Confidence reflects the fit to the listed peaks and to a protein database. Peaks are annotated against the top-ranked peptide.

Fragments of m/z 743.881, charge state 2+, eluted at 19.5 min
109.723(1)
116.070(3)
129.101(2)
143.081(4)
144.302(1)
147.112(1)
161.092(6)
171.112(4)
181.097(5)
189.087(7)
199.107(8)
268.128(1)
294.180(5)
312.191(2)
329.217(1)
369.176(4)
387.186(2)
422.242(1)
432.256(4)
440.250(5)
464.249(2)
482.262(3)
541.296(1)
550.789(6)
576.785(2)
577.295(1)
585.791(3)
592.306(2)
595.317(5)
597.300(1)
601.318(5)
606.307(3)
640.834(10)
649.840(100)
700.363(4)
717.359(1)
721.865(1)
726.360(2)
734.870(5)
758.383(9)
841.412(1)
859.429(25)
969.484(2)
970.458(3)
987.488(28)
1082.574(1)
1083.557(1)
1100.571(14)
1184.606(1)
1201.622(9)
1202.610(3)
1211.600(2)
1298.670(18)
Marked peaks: {"649.840": "y10 2+", "987.488": "y7", "859.429": "y6", "1298.670": "y10", "1100.571": "y8", "640.834": "y10-H2O 2+", "1201.622": "y9", "758.383": "y5", "199.107": "int. TP", "189.087": "b2", "161.092": "a2", "550.789": "y8 2+", "294.180": "int. PTL-H2O", "181.097": "int. TP-H2O", "440.250": "int. PTLQ", "734.870": "precursor-H2O 2+", "595.317": "y4", "601.318": "y9 2+", "171.112": "int. TP-CO", "369.176": "b4-H2O", "700.363": "y11 2+", "432.256": "y3", "606.307": "b10 2+", "970.458": "y7-NH3", "482.262": "b5-H2O", "387.186": "b4", "1211.600": "b10", "312.191": "int. PTL", "592.306": "y9-H2O 2+", "969.484": "y7-H2O", "129.101": "y1-H2O", "841.412": "y6-H2O", "268.128": "b3-H2O", "541.296": "int. PTLQT", "147.112": "y1", "597.300": "b10-H2O 2+"}
Ranking:
1. STPTLQTYYREK | 99%
Modified residues: none; Calculated monoisotopic mass: 1485.7464 Da; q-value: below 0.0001; From protein: Large ribosomal subunit protein uL5 (rplE, B2UQM3); Species: Akkermansia muciniphila; Measured neutral mass: 1485.747 Da; Stretches of unproven order: none

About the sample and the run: Sample: Akkermansia muciniphila ATCC BAA-835. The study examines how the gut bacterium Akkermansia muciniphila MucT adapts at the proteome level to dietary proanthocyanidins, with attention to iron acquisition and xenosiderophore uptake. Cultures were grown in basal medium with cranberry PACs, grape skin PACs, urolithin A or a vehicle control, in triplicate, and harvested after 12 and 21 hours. Experimental condition: strain: MucT (ATCC BAA-835); material: cells; medium: basal medium; treatment: vehicle control; time: 21 h. Protease: trypsin. MS2 spectra: HCD, acquired on Orbitrap Exploris 480.